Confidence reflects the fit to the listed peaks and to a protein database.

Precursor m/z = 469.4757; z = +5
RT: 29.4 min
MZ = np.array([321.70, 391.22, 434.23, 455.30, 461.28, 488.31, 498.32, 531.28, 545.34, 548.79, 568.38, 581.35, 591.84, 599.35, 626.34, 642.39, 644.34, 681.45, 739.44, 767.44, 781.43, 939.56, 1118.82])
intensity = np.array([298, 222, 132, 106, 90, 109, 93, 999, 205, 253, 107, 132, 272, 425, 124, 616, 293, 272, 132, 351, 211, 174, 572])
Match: IVNKLLKGEVGPNTVHIPTGEK
Confidence: 90%
Monoisotopic mass: 2342.3322 Da
Intensity explained: 32%
Bond coverage: 6 of 21
Neutral mass: 2342.342 Da
Stretches of unproven order: I1-K4, L6-E9, V10-V15, H16-I17, T19-K22
Peak labels: y7²⁺ = 391.22, y4 = 434.23, b4 = 455.30, b9²⁺ = 498.32, y5 = 531.28, b5 = 568.38, y6-H2O = 626.34, y7 = 781.43

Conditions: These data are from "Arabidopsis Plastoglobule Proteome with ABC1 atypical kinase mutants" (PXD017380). The sample is from Arabidopsis thaliana. Experimental condition: strain: Col-0; time: 2.5 weeks growth; medium: soil, 16 hour photoperiod. Protease used: trypsin. Which instrument? Q Exactive.